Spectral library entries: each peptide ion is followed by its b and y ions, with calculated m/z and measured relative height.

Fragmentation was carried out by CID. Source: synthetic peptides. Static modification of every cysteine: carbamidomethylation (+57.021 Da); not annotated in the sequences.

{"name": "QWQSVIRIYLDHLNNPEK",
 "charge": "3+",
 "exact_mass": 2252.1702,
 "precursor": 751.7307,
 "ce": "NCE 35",
 "mzs": [315.15, 373.21, 426.22, 443.20, 449.75, 483.74, 487.25, 506.29, 530.24, 540.28, 587.82, 601.29, 621.81, 629.30, 644.36, 678.35, 701.88, 714.38, 742.39, 756.40, 770.41, 812.94, 826.95, 851.44, 862.48, 883.97, 898.49, 905.99, 940.99, 966.46, 970.02, 989.52, 1011.57, 1054.04, 1063.06, 1079.55, 1174.64, 1242.61, 1287.72, 1355.70, 1402.75],
 "intensities": [5, 19, 55, 4, 1, 7, 7, 1, 3, 5, 3, 26, 18, 3, 4, 5, 5, 29, 7, 8, 5, 44, 11, 49, 19, 7, 4, 75, 16, 22, 100, 3, 3, 26, 7, 15, 1, 5, 1, 3, 4],
 "label": ["b2+", "y3+", "y7++", "b3+", "b7++", "y8++", "y4+", "b8++", "b4+", "y9++", "b9++", "y5+", "y10++", "b5+", "b10++", "y11++", "b11++", "y6+", "b6+", "y12++", "b12++", "y13++", "b13++", "y7+", "y14++", "b14++", "b7+", "y15++", "b15++", "y8+", "y16++", "b16++", "b8+", "b17++", "y17++", "y9+", "b9+", "y10+", "b10+", "y11+", "b11+"]}

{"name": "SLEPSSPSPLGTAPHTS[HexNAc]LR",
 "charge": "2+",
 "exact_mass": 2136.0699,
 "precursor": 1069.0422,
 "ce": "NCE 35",
 "mzs": [330.17, 578.31, 601.28, 679.36, 720.38, 768.90, 785.37, 812.42, 816.42, 855.94, 882.42, 904.46, 913.47, 968.98, 984.51, 995.50, 1025.53, 1052.53, 1085.56, 1142.58, 1153.57, 1224.61, 1321.66, 1352.72, 1439.75, 1458.72, 1536.80, 1559.77, 1623.83, 1807.92, 1962.97],
 "intensities": [1, 4, 6, 4, 1, 7, 9, 6, 2, 2, 4, 100, 42, 62, 12, 10, 2, 3, 3, 16, 8, 28, 2, 17, 3, 7, 25, 8, 4, 3, 2],
 "label": ["b3+", "y3+", "b6+", "y4+", "y12++", "y13++", "b8+", "y14++", "y5+", "y15++", "b9+", "y16++", "y6+", "y17++", "y7+", "b10+", "y18++", "b11+", "y8+", "y9+", "b12+", "b13+", "b14+", "y11+", "y12+", "b15+", "y13+", "b16+", "y14+", "y16+", "b18+"]}

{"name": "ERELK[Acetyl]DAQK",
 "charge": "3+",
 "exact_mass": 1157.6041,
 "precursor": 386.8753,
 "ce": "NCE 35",
 "mzs": [147.11, 173.61, 231.12, 264.64, 275.17, 286.15, 316.17, 346.21, 349.70, 372.72, 407.21, 415.19, 437.24, 442.73, 461.24, 506.76, 515.29, 528.28, 631.34],
 "intensities": [15, 2, 6, 1, 4, 7, 16, 16, 22, 9, 2, 4, 1, 7, 100, 7, 9, 14, 4],
 "label": ["y1+", "y3++", "y4++", "b4++", "y2+", "b2+", "y5++", "y3+", "b5++", "y6++", "b6++", "b3+", "y7++", "b7++", "y4+", "b8++", "y8++", "b4+", "y5+"]}